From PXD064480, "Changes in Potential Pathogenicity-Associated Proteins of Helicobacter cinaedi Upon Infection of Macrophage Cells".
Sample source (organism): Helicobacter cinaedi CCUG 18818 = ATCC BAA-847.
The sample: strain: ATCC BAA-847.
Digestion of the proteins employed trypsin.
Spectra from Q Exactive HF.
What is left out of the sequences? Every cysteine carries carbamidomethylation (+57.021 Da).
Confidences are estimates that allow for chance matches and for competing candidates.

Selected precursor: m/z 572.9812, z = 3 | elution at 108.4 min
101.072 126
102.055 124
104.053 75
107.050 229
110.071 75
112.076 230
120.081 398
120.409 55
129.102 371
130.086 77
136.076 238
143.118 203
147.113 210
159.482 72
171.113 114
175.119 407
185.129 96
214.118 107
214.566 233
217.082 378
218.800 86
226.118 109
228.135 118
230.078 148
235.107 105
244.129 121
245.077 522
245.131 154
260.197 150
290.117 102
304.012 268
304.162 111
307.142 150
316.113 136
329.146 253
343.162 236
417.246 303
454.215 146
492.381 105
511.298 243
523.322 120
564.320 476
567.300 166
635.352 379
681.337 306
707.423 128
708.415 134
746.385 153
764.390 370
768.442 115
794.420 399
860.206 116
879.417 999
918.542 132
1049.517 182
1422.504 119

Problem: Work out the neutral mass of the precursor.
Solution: Subtract 1.00728 from the m/z and multiply the result by 3: 1715.922 Da.

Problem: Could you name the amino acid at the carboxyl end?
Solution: Residue: arginine (R).

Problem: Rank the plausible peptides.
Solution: QKGLLQGIDEAFLER (99%)

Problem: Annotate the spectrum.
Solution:
- 175.12: y1 +R
- 304.16: y2 +E
- 417.25: y3 +L
- 564.32: y4 +F
- 635.35: y5 +A
- 764.39: y6 +E
- 879.42: y7 +D
- 1049.52: y9 +GI
- 746.39: y6-H2O
- 523.32: b5-NH3
- 707.42: b7-H2O
- 708.42: b7-NH3
- 101.07: a1
- 567.30: prec-NH3(3+)
- 316.11: internal-DEA
- 102.06: imm(E)
- 120.08: imm(F)

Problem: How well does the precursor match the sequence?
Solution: The deviation from the calculated m/z of 572.9808 is +0.7 ppm.

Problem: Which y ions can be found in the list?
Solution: y1, y2, y3, y4, y5, y6, y7 and y9.

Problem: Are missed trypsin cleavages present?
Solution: The count is 1, after K2.

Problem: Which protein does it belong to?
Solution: 3-octaprenyl-4-hydroxybenzoate decarboxylase (yigC, A0AAI8MNU3), residues 594 to 608.